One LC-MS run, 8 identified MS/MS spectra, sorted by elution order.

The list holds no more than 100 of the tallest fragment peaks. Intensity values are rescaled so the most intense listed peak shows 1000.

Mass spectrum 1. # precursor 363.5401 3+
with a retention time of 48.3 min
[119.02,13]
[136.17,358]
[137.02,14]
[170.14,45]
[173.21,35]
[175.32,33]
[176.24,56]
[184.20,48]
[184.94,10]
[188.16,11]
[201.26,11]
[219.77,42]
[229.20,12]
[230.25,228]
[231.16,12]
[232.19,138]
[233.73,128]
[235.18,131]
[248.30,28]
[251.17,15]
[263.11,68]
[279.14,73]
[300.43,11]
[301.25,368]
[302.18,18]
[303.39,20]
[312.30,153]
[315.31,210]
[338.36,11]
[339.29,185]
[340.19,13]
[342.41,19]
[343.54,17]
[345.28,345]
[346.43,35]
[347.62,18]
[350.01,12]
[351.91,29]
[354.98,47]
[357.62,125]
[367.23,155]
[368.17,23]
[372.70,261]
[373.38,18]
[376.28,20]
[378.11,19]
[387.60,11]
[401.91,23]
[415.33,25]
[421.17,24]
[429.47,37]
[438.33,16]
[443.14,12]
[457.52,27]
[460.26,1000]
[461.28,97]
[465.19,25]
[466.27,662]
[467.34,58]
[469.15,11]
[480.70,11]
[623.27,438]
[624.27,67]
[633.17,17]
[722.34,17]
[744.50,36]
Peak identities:
immonium Y 136.17
y3++ 173.21
b1++ 184.20
y2 232.19
b2++ 233.73
y5++ 312.30
b3++ 315.31
a1 339.29
y3 345.28
p-H2O+++ 357.62
b1 367.23
b1 isotope 368.17
b4++ 372.70
b5++ 429.47
y4 460.26
y4 isotope 461.28
b2 466.27
b2 isotope 467.34
y5 623.27
y5 isotope 624.27
b4 744.50
Interpretation: (tmt)-HVYDLGR
Estimated confidence: near certain
Lower-ranked matches: none
Monoisotopic mass: 1087.5977 Da
Order not shown by the fragments: G6-R7

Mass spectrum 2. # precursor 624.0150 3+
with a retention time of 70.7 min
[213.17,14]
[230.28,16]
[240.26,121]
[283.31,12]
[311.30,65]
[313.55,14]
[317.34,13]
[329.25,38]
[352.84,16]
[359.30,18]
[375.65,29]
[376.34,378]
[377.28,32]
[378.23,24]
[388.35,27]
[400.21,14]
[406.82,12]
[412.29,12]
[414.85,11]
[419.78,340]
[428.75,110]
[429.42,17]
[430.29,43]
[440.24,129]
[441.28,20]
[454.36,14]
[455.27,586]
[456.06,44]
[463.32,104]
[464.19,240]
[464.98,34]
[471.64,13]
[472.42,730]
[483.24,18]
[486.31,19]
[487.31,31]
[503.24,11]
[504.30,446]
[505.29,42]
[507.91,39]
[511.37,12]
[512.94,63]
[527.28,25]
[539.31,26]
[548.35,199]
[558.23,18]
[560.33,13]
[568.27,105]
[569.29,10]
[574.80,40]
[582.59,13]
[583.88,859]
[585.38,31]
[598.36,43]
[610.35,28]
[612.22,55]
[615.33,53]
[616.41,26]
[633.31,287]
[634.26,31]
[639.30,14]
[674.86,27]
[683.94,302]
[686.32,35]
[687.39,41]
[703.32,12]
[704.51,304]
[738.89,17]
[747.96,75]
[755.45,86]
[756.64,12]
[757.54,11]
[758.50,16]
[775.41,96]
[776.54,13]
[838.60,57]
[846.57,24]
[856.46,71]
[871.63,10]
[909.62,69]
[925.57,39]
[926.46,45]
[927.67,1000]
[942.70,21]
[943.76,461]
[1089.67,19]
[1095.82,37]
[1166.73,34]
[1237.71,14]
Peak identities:
y1 376.34
y1 isotope 377.28
y5++ 388.35
b6++ 428.75
b2 430.29
b7-H2O++ 455.27
y7-H2O++ 463.32
b7++ 464.19
y7++ 472.42
y2-NH3 487.31
y2 504.30
y2 isotope 505.29
y8++ 507.91
b8++ 512.94
b3 527.28
b9-H2O++ 539.31
b9++ 548.35
b10-H2O++ 574.80
b10++ 583.88
b11-H2O++ 610.35
y3-H2O 615.33
y3 633.31
y3 isotope 634.26
b12-H2O++ 674.86
b12++ 683.94
y4-NH3 687.39
y4 704.51
b5 755.45
b5 isotope 756.64
y5 775.41
y5 isotope 776.54
y6 846.57
b6 856.46
b7-H2O 909.62
y7-H2O 925.57
b7 927.67
y7 943.76
b10 1166.73
Interpretation: (tmt)-EAPVETAPAAAEQK(tmt)
Estimated confidence: near certain
Lower-ranked matches: none
Monoisotopic mass: 1869.0249 Da
Order not shown by the fragments: E1-A2, V4-E5

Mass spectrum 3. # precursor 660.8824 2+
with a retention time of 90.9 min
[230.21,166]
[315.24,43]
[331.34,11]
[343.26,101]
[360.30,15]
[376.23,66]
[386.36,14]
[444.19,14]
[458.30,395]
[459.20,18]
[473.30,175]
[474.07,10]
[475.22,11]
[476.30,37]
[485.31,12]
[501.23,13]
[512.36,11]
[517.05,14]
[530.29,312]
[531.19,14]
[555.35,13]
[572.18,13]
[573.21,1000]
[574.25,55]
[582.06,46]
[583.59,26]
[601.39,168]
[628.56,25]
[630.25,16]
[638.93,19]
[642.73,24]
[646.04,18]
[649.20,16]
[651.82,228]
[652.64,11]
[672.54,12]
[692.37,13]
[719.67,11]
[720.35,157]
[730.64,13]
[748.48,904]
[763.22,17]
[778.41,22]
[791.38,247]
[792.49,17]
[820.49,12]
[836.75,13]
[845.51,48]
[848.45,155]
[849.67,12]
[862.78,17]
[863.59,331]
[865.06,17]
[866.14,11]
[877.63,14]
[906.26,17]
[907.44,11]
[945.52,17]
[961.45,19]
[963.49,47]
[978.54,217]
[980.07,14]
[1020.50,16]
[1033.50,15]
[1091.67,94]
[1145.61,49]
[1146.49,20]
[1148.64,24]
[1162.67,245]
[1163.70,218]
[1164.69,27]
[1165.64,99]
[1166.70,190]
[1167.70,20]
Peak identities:
a1 315.24
b1 343.26
y1 376.23
b2 458.30
b2 isotope 459.20
y2 473.30
y3 530.29
y3 isotope 531.19
b3 573.21
b3 isotope 574.25
y4 601.39
p-H2O++ 651.82
b4 720.35
y5 748.48
b5 791.38
b5 isotope 792.49
y6-H2O 845.51
b6 848.45
y6 863.59
y7 978.54
Interpretation: (tmt)-IDDFAGPK(tmt)
Estimated confidence: near certain
Lower-ranked matches: none
Monoisotopic mass: 1319.7491 Da
Order not shown by the fragments: none

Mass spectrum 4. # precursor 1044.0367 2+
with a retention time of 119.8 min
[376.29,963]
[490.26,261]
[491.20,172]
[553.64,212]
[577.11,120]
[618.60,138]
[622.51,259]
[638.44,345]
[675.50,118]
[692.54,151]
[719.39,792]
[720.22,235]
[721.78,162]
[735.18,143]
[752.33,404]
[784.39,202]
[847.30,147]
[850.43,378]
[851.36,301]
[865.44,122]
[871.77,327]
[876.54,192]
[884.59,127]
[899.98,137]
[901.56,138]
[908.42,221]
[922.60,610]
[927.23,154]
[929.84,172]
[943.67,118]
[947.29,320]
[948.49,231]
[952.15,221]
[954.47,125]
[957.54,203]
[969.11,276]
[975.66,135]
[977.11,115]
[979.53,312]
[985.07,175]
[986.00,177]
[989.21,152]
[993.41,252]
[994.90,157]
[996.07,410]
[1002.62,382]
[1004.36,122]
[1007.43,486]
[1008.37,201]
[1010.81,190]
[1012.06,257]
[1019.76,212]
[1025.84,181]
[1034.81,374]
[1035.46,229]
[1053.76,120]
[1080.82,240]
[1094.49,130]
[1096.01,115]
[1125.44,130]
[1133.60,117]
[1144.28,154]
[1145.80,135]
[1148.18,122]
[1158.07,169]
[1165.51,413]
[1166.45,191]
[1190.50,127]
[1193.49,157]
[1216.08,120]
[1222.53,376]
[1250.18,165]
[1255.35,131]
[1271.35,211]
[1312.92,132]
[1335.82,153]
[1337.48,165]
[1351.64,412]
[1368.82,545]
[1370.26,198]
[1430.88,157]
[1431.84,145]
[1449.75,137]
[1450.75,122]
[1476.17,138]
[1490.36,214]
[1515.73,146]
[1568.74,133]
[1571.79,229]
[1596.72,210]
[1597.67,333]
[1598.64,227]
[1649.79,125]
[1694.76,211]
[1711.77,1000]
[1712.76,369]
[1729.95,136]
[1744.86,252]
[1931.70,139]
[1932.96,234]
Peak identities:
y1 376.29
b2 490.26
y3 638.44
b5 719.39
b5 isotope 720.22
y4 752.33
y5 865.44
y6 922.60
y7 993.41
b7 1007.43
b7 isotope 1008.37
p-H2O++ 1034.81
b8 1094.49
b9 1165.51
b9 isotope 1166.45
b10 1222.53
y10-NH3 1351.64
y10 1368.82
b12 1449.75
b12 isotope 1450.75
a13 1568.74
b13 1596.72
y13 1597.67
y13 isotope 1598.64
b14-NH3 1694.76
b14 1711.77
b14 isotope 1712.76
y14 1744.86
Interpretation: (tmt)-LFGGDC(cam)QSAGINFDK(tmt)
Estimated confidence: near certain
Lower-ranked matches: none
Monoisotopic mass: 2086.0559 Da
Order not shown by the fragments: G3-D5, C6-Q7

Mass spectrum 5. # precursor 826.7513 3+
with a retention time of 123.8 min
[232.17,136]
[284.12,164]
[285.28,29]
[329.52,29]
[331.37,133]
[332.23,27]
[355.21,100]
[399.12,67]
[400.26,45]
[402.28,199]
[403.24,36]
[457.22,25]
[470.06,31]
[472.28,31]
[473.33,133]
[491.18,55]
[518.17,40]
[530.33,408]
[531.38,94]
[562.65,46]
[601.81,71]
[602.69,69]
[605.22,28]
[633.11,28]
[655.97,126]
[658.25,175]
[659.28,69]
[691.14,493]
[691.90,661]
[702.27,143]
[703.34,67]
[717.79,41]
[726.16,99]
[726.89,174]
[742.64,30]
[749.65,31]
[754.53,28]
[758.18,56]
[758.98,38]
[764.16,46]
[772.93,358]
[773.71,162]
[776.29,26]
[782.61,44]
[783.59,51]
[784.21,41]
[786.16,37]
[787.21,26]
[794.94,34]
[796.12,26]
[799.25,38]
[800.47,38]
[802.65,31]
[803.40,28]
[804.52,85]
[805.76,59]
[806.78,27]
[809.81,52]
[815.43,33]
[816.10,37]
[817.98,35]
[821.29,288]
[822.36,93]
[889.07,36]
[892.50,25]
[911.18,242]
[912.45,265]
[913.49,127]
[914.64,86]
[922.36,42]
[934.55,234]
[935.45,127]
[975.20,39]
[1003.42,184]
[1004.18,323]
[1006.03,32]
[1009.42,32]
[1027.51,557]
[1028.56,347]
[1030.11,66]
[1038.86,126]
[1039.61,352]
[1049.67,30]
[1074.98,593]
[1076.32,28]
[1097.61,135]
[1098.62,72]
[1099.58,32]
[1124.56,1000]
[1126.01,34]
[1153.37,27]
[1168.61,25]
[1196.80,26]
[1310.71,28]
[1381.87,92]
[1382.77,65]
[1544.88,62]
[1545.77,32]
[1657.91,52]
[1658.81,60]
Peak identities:
y2 232.17
y3 331.37
y4 402.28
y4 isotope 403.24
y5 473.33
y6 530.33
y6 isotope 531.38
b10++ 655.97
y7 658.25
y7 isotope 659.28
b11++ 691.14
b4 702.27
b4 isotope 703.34
y14++ 726.16
b12++ 772.93
y8-NH3 804.52
y17++ 889.07
b14++ 911.18
b6 912.45
b6 isotope 913.49
y9 934.55
y9 isotope 935.45
b16++ 1003.42
b7 1027.51
b7 isotope 1028.56
b17++ 1038.86
y10 1097.61
y10 isotope 1098.62
b8 1124.56
y11 1168.61
b10 1310.71
b12 1544.88
b12 isotope 1545.77
b13 1657.91
b13 isotope 1658.81
Interpretation: (tmt)-VEEDPIDPADAYIYQGAAVGR
Estimated confidence: near certain
Lower-ranked matches: none
Monoisotopic mass: 2477.2277 Da
Order not shown by the fragments: V1-D4, P5-I6, A9-D10, G20-R21

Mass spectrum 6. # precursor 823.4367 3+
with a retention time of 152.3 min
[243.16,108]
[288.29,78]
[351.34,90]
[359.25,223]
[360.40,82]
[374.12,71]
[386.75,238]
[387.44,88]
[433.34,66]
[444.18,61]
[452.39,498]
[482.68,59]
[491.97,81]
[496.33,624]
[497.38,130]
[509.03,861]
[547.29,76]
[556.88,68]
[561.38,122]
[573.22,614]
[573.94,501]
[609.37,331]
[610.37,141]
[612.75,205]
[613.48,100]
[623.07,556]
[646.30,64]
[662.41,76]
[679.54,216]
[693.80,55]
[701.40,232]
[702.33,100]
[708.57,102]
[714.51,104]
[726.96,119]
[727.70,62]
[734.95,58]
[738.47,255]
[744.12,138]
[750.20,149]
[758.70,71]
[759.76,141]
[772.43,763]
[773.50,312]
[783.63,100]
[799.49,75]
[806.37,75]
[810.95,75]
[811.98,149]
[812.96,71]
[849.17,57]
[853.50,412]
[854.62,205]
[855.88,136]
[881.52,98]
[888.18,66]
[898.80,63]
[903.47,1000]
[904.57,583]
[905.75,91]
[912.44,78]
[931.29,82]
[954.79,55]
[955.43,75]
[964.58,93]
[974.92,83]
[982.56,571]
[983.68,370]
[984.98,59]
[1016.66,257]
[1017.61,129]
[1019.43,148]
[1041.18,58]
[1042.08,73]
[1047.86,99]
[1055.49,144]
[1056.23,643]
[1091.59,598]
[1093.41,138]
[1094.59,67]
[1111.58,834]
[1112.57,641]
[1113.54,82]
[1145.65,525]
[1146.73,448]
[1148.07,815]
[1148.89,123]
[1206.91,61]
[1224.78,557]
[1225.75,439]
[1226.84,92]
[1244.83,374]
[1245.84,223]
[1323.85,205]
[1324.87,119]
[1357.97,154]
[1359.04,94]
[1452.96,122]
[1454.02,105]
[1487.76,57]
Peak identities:
y2 288.29
y3 359.25
b2 444.18
y8++ 491.97
y4 496.33
y4 isotope 497.38
y9-H2O++ 547.29
b3 573.22
y5 609.37
y5 isotope 610.37
y10++ 612.75
b9++ 623.07
y11++ 662.41
b10++ 679.54
b4 701.40
b4 isotope 702.33
y12++ 726.96
b11-H2O++ 734.95
y6 738.47
b11++ 744.12
b5 772.43
b5 isotope 773.50
y13++ 783.63
b12-H2O++ 799.49
y14++ 849.17
y7 853.50
y7 isotope 854.62
b6 903.47
b6 isotope 904.57
y8-H2O 964.58
y8 982.56
y8 isotope 983.68
b7 1016.66
b7 isotope 1017.61
b16++ 1055.49
y9 1111.58
y9 isotope 1112.57
b8 1145.65
b8 isotope 1146.73
b18++ 1148.07
y10 1224.78
y10 isotope 1225.75
b9 1244.83
b9 isotope 1245.84
y11 1323.85
y11 isotope 1324.87
b10 1357.97
b10 isotope 1359.04
y12 1452.96
y12 isotope 1454.02
Interpretation: (tmt)-TLEQAMLEVLEEDEIHAIR
Estimated confidence: near certain
Lower-ranked matches: none
Monoisotopic mass: 2467.2831 Da
Order not shown by the fragments: T1-L2

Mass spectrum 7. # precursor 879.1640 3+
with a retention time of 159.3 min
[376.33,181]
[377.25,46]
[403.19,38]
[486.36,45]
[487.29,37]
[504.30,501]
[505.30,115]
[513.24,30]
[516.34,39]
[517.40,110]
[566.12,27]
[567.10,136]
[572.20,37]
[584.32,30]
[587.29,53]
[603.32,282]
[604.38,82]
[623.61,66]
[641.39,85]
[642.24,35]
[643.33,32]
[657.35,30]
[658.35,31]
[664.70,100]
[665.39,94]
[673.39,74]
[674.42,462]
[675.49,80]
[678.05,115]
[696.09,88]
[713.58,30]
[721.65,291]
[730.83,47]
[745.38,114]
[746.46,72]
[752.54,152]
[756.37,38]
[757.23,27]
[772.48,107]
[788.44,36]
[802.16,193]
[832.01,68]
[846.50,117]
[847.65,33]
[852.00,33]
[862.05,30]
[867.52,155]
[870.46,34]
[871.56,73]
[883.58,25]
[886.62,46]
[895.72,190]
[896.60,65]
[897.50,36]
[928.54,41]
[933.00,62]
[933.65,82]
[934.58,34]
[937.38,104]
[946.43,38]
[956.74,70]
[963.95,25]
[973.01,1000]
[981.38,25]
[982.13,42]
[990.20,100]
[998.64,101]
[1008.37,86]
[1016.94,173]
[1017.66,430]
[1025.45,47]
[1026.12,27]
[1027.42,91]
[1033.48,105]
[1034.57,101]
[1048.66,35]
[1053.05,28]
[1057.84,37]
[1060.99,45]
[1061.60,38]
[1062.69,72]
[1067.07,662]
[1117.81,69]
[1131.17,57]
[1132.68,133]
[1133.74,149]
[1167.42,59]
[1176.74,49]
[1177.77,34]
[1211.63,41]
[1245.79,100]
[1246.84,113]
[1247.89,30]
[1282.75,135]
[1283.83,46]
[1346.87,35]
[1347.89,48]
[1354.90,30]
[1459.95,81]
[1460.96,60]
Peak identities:
y1 376.33
y1 isotope 377.25
y2 504.30
y2 isotope 505.30
b7++ 517.40
b3 572.20
y3 603.32
y3 isotope 604.38
y4 674.42
y4 isotope 675.49
y11++ 696.09
b11-H2O++ 721.65
y5 745.38
y12++ 752.54
b5 756.37
y13++ 802.16
y6 846.50
y6 isotope 847.65
b6 870.46
y14++ 883.58
b14++ 895.72
y7 933.65
y7 isotope 934.58
b16-H2O++ 973.01
b17++ 1016.94
b7 1033.48
y8 1061.60
b18++ 1067.07
b8 1132.68
y9 1176.74
y9 isotope 1177.77
b9 1245.79
b10 1346.87
b11 1459.95
b11 isotope 1460.96
Interpretation: (tmt)-INDAINYVLTLDQSTAAVQK(tmt)
Estimated confidence: near certain
Lower-ranked matches: none
Monoisotopic mass: 2634.4634 Da
Order not shown by the fragments: I1-D3, A4-I5

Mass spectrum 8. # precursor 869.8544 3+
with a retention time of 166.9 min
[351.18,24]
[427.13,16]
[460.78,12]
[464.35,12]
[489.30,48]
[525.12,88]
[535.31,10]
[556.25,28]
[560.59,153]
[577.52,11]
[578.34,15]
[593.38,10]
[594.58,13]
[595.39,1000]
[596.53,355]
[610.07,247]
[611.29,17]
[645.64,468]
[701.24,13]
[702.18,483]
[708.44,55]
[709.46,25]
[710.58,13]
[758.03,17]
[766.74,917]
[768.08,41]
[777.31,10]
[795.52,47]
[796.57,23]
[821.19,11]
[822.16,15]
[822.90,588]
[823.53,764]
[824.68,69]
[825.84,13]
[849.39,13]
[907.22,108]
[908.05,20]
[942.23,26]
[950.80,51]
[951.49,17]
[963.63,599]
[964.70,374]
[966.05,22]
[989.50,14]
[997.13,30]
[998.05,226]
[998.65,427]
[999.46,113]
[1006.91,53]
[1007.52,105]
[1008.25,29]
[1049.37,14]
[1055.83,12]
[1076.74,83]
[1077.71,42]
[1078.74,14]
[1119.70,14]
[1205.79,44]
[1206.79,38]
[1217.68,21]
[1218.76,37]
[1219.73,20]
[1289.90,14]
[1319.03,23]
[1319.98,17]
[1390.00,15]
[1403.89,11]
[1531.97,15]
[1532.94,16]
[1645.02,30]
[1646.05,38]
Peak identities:
b9++ 489.30
b10++ 525.12
b4 556.25
b11++ 560.59
y5 595.39
y5 isotope 596.53
b12++ 610.07
b13++ 645.64
b14++ 702.18
y6 708.44
y6 isotope 709.46
b15++ 766.74
y7 795.52
y7 isotope 796.57
b16++ 822.90
b18++ 907.22
b19++ 950.80
y9 963.63
y9 isotope 964.70
b20-H2O++ 998.05
b20++ 1007.52
y10 1076.74
y10 isotope 1077.71
b11 1119.70
y11 1205.79
y11 isotope 1206.79
b12 1218.76
b12 isotope 1219.73
b16 1645.02
Interpretation: (tmt)-GPATPPVAGAAVALELPASLPPLLR
Estimated confidence: very likely
Lower-ranked matches: none
Monoisotopic mass: 2606.5362 Da
Order not shown by the fragments: G1-T4, P5-G9, P17-A18, P21-R25

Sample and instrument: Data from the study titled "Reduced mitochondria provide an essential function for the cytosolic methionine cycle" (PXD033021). Taxon: Paratrimastix pyriformis. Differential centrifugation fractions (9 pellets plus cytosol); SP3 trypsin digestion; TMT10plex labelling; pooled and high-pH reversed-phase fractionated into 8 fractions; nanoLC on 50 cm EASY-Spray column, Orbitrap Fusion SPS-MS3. Conditions of this sample: material: cells; tmt channels: differential centrifugation subcellular fractions (LOPIT). Digestion of the proteins employed trypsin. How were the spectra acquired? On Orbitrap Fusion, using CID. Low-resolution MS/MS; allow 0.5 m/z on fragment masses.